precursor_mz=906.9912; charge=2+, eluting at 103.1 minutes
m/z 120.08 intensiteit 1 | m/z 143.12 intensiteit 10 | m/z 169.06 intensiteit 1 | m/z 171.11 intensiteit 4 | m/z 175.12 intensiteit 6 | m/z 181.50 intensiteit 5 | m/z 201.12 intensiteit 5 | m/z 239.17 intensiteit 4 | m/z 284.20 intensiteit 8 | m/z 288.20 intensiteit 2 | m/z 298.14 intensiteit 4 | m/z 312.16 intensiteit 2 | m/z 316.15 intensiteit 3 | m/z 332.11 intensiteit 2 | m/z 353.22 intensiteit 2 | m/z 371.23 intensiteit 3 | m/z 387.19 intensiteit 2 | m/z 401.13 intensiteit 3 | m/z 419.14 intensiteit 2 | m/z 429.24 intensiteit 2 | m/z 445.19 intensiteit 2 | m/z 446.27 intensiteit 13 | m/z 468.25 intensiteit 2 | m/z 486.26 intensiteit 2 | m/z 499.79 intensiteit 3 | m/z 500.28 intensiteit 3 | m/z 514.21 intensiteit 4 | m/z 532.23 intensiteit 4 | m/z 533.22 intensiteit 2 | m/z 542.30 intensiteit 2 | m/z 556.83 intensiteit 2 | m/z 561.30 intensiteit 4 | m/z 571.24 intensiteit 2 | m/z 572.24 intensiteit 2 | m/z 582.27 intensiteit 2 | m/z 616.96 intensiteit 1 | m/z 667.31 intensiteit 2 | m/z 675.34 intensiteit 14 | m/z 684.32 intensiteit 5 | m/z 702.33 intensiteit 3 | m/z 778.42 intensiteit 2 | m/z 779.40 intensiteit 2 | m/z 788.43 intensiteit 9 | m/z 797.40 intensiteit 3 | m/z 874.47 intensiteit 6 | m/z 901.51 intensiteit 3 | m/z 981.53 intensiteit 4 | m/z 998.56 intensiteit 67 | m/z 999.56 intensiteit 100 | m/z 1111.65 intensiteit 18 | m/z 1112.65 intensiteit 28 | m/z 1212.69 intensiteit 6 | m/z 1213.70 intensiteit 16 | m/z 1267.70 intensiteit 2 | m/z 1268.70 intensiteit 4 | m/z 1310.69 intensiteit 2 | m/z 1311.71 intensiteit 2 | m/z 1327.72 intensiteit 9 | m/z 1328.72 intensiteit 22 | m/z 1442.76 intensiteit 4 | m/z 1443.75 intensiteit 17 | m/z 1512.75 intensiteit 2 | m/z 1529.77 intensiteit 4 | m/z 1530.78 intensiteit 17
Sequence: GLLSDN[Deamidated]TLPLLNDSALR - 98%
PTMs: deamidation on N6
Formula: C78H133N21O28
Matched intensity: 47%
Source protein: SAM domain-containing protein (KIW84_052208, A0A9D4WM32)
Position in protein: 221-237
Protein's organism: Pisum sativum
Order not fixed by the main ion series: G1-L2, S14-A15
Assignments:
* 143.12 = a2
* 171.11 = b2
* 175.12 = y1
* 201.12 = int(LS)
* 284.20 = b3
* 288.20 = y2
* 298.14 = int(LSD-18)
* 316.15 = int(LSD)
* 332.11 = int(DN[Deamidated]T)
* 353.22 = b4-18
* 371.23 = b4
* 419.14 = int(SDN[Deamidated]T)
* 429.24 = y4-17
* 445.19 = int(DN[Deamidated]TL)
* 446.27 = y4
* 468.25 = b5-18
* 486.26 = b5
* 499.79 = y9^2
* 561.30 = y5
* 675.34 = y6
* 684.32 = b7-18
* 702.33 = b7
* 788.43 = y7
* 797.40 = b8-18
* 901.51 = y8
* 981.53 = y9-17
* 998.56 = y9
* 1111.65 = y10
* 1212.69 = y11
* 1310.69 = y12-17
* 1327.72 = y12
* 1442.76 = y13
* 1512.75 = y14-17
* 1529.77 = y14

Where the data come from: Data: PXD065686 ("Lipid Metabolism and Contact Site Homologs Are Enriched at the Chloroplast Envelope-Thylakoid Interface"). Material from Lathyrus oleraceus was analysed. The study asks how lipids move from the chloroplast envelope to the thylakoid membrane, testing for direct membrane contacts. Pea chloroplast membranes were split into inner envelope and thylakoid fractions and then separated on continuous sucrose gradients. Serial gradient fractions were profiled by proteomics to find proteins enriched in an intermediate-density membrane population. Sample conditions: material: chloroplast membrane fraction; extract: sucrose gradient membrane fraction, in-gel tryptic digest. The peptides result from digestion with trypsin. Note that the instrument was Orbitrap Eclipse.